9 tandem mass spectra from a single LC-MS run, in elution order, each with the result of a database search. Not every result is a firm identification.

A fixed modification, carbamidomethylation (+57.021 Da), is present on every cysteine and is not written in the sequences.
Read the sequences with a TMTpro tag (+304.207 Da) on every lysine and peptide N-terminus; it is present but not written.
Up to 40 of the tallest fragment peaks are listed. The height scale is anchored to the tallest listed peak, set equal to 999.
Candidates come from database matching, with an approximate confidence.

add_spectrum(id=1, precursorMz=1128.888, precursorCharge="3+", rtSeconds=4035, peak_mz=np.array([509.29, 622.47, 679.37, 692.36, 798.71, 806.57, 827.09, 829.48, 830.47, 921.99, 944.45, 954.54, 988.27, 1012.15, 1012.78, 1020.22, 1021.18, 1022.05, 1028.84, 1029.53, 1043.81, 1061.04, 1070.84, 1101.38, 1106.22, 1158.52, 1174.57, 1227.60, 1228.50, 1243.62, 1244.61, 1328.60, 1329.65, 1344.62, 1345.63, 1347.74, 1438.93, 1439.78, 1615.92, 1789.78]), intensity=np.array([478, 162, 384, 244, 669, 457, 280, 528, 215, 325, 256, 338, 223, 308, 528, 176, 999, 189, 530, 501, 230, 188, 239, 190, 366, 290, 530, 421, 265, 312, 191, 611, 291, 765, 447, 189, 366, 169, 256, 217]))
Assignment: GFP(+15.99)GP(+15.99)PGP(+15.99)DGLPGSM(+15.99)GPP(+15.99)GTPSVDHGFLVTR (confidence 30%); alternatively another sequence or form (confidence 70%)
Ion assignments: 509.29 = b_2 | 622.47 = b_3 | 679.37 = b_4 | 692.36 = y_6 | 798.71 = y_15(2+) | 827.09 = y_16(2+) | 829.48 = y_7 | 830.47 = y_7 iso1 | 921.99 = y_28(3+) | 944.45 = y_8 | 1012.15 = y_20-H2O(2+) | 1021.18 = y_20(2+) | 1028.84 = b_19(2+) | 1106.22 = y_22(2+) | 1174.57 = b_9 | 1227.60 = y_11 | 1228.50 = y_11 iso1 | 1328.60 = y_12 | 1329.65 = y_12 iso1 | 1344.62 = b_11 | 1345.63 = b_11 iso1 | 1438.93 = y_29(2+) | 1789.78 = b_16

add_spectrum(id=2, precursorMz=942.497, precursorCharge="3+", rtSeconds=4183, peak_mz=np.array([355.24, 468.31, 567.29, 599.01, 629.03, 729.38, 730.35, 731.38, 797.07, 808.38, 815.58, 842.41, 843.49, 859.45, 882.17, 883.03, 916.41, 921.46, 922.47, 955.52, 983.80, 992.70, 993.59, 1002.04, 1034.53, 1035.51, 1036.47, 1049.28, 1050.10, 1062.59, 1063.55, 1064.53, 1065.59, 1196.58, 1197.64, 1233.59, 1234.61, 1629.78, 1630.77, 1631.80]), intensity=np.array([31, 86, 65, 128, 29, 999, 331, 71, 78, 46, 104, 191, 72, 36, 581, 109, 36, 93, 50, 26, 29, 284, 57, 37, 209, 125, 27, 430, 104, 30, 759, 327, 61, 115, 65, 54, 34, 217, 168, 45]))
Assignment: GPTGIEGFP(+15.99)GP(+15.99)P(+15.99)GLP(+15.99)GAIIPGQTGNR (confidence 40%); alternatively another sequence or form (confidence 60%)
Ion assignments: 599.01 = y_12(2+) | 729.38 = y_7 | 797.07 = y_16(2+) | 815.58 = b_14(2+) | 842.41 = y_8 | 843.49 = y_8 iso1 | 859.45 = b_6 | 882.17 = y_18(2+) | 916.41 = b_7 | 992.70 = b_18(2+) | 1049.28 = b_19(2+) | 1063.55 = b_8 | 1064.53 = b_8 iso1 | 1196.58 = y_12 | 1197.64 = y_12 iso1 | 1233.59 = b_10 | 1234.61 = b_10 iso1 | 1629.78 = b_14 | 1630.77 = b_14 iso1

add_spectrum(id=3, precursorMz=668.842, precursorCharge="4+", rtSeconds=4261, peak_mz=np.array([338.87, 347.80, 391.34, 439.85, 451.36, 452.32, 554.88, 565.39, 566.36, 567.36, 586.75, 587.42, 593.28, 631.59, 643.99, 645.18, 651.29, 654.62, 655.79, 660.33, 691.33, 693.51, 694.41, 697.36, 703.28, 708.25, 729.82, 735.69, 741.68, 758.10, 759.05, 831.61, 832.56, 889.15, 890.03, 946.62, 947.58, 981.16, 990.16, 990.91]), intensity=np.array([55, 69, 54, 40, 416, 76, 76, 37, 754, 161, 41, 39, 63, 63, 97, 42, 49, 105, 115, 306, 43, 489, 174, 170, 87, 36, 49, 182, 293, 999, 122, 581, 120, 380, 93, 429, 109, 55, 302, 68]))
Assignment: ILNN(+0.98)GHAFNVEFDDSQDK (confidence 75%); alternatively ILNNGHAFN(+0.98)VEFDDSQDK (confidence 10%); alternatively ILN(+0.98)NGHAFNVEFDDSQDK (confidence 10%)
Ion assignments, taking the likeliest candidate: 347.80 = y_3(2+) | 391.34 = y_4(2+) | 451.36 = y_1 | 452.32 = y_1 iso1 | 566.36 = y_2 | 567.36 = y_2 iso1 | 586.75 = b_8(2+) | 643.99 = b_9(2+) | 693.51 = b_10(2+) | 758.10 = b_11(2+) | 831.61 = b_12(2+) | 889.15 = b_13(2+) | 946.62 = b_14(2+) | 981.16 = b_15-H2O(2+) | 990.16 = b_15(2+)

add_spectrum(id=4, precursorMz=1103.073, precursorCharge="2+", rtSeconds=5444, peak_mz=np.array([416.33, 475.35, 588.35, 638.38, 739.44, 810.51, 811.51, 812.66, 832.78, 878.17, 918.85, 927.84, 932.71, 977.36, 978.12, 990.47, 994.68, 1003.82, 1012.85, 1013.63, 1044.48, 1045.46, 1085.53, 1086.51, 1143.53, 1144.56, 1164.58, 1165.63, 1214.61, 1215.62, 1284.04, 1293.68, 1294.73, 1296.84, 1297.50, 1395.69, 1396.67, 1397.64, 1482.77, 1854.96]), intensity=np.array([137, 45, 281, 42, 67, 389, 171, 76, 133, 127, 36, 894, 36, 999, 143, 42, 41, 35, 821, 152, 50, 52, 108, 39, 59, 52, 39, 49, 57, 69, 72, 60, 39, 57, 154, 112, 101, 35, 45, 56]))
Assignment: GIYTAPSGLESTCLVVAY (confidence 90%)
Matched intensity: 19%
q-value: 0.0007
Cleavage: one end was not made by the enzyme
Ion assignments: 475.35 = b_2 | 638.38 = b_3 | 739.44 = b_4 | 810.51 = b_5 | 811.51 = b_5 iso1 | 994.68 = b_7 | 1164.58 = b_9 | 1293.68 = b_10 | 1294.73 = b_10 iso1 | 1395.69 = y_13 | 1396.67 = y_13 iso1

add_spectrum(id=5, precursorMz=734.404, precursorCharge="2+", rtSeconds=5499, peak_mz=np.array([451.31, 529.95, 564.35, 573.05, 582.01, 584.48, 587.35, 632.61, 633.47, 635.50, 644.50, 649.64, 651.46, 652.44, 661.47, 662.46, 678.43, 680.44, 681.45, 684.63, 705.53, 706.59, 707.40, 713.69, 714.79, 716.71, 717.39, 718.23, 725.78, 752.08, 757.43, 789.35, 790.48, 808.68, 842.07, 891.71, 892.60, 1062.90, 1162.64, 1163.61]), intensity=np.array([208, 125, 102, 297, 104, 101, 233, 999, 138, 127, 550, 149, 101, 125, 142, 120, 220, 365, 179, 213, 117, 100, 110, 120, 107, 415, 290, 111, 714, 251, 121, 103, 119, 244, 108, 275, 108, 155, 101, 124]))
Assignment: DGSLLLTSATW (confidence 40%); alternatively another sequence or form (confidence 60%)
Ion assignments: 564.35 = b_3 | 678.43 = y_6 | 725.78 = precursor-H2O(2+) | 790.48 = b_5 | 1162.64 = b_9

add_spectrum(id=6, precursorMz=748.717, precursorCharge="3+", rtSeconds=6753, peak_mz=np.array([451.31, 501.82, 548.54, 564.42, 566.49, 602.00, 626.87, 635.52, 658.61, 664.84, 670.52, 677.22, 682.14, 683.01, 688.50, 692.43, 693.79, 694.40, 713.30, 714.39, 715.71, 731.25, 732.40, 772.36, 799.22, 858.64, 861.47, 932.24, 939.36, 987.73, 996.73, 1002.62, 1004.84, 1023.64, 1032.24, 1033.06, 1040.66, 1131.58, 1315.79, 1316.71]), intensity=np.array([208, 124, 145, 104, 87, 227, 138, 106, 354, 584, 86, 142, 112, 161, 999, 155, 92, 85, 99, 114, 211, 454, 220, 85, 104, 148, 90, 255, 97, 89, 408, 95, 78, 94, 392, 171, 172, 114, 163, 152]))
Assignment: ITEQLIEAINNGDFEAY (confidence 60%); alternatively another sequence or form (confidence 40%)
Ion assignments: 566.49 = b_7(2+) | 602.00 = b_8(2+) | 658.61 = b_9(2+) | 715.71 = b_10(2+) | 772.36 = b_11(2+) | 858.64 = b_13(2+) | 932.24 = b_14(2+) | 987.73 = b_15-H2O(2+) | 996.73 = b_15(2+) | 1002.62 = b_6 | 1032.24 = b_16(2+) | 1131.58 = b_7 | 1315.79 = b_9 | 1316.71 = b_9 iso1

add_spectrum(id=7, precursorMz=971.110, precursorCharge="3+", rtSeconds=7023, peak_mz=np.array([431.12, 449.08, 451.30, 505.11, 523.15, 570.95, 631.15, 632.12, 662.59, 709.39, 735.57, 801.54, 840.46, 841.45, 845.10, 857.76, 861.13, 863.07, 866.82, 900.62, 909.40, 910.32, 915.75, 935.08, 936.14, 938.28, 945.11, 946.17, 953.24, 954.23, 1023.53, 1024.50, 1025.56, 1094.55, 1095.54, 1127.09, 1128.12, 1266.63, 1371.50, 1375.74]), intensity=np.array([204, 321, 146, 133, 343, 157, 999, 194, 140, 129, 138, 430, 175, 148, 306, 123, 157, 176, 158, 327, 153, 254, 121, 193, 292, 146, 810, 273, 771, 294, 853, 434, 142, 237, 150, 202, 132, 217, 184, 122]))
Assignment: NPTDEYLEGM(+15.99)MSEAPGPINFTMF (confidence 40%); alternatively NPTDEYLEGMM(+15.99)SEAPGPINFTMF (confidence 20%); alternatively another sequence or form (confidence 40%)
Ion assignments, taking the likeliest candidate: 801.54 = b_11(2+) | 845.10 = b_12(2+) | 900.62 = b_13-H2O(2+) | 909.40 = b_13(2+) or y_8-NH3 | 936.14 = b_14-H2O(2+) | 945.11 = b_14(2+) | 1023.53 = y_9 | 1094.55 = y_10 | 1095.54 = y_10 iso1 | 1127.09 = b_18(2+) | 1266.63 = b_8

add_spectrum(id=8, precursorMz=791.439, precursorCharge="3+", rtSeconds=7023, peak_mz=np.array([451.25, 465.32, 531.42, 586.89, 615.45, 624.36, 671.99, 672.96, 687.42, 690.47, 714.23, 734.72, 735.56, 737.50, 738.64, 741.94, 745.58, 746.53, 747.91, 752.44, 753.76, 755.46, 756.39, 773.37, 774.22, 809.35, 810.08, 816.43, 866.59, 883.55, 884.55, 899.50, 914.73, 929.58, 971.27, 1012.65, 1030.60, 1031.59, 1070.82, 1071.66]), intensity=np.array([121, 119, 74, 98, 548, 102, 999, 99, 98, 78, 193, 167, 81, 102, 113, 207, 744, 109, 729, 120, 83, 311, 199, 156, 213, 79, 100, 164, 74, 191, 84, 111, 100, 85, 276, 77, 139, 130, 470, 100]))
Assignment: EGPVEIQDGLFQPLLQATL (confidence 90%)
Matched intensity: 59%
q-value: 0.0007
Cleavage: one end was not made by the enzyme
Ion assignments: 615.45 = b_9(2+) | 671.99 = b_10(2+) | 687.42 = b_4 | 737.50 = y_7-H2O | 745.58 = b_11(2+) | 755.46 = y_7 | 756.39 = y_7 iso1 | 809.35 = b_12(2+) | 816.43 = b_5 | 866.59 = y_8-NH3 | 883.55 = y_8 | 884.55 = y_8 iso1 | 914.73 = b_14(2+) | 929.58 = b_6 | 971.27 = b_15(2+) | 1012.65 = y_9-H2O | 1030.60 = y_9 | 1070.82 = b_17(2+)

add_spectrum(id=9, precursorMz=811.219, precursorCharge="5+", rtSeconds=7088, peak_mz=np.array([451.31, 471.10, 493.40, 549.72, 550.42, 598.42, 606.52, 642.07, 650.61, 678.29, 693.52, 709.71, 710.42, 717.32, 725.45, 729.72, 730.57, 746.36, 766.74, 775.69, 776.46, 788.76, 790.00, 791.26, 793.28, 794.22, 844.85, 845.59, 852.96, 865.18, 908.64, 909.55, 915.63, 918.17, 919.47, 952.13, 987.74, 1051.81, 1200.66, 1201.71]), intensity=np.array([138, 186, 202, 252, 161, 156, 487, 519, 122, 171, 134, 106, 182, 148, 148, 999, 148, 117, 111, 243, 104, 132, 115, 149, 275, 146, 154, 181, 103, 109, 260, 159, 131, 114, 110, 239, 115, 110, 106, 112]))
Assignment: VQEPGAVLLAQPGEALAEASGDFISTQYILDCVER selected as M+1 (confidence 60%); alternatively PETLYLVNVTAEYEDGFSIPLAGEETTEEVK (confidence 10%); alternatively another sequence or form (confidence 30%)
Ion assignments, taking the likeliest candidate: 598.42 = y_9(2+) | 606.52 = b_9(2+) | 642.07 = b_10(2+) | 678.29 = y_5 | 791.26 = y_6 | 908.64 = y_15(2+) | 952.13 = y_16(2+) | 987.74 = y_17(2+)

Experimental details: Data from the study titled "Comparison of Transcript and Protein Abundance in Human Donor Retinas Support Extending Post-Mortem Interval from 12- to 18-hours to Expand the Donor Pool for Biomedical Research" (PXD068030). The sample derives from Homo sapiens. The study tested whether extending the post-mortem interval from 12 to 18 hours changes transcript and protein abundance in human donor retinas. Paired eyes from 7 donors were used: the right eye retina was preserved at 12 hours and the left eye at 18 hours. Proteins were measured by TMTpro 16-plex quantitative proteomics, with all samples in one multiplex split into high-pH fractions. The sample: material: retina (macular punch inferior to fovea); mixed in multiplex: post-mortem interval 12 h and 18 h, 7 donors; fraction: high pH fraction 26% acetonitrile. Cleaved with trypsin. MS/MS on Orbitrap Eclipse, fragmentation by CID. The fragment scans are low resolution (about ±0.5 m/z).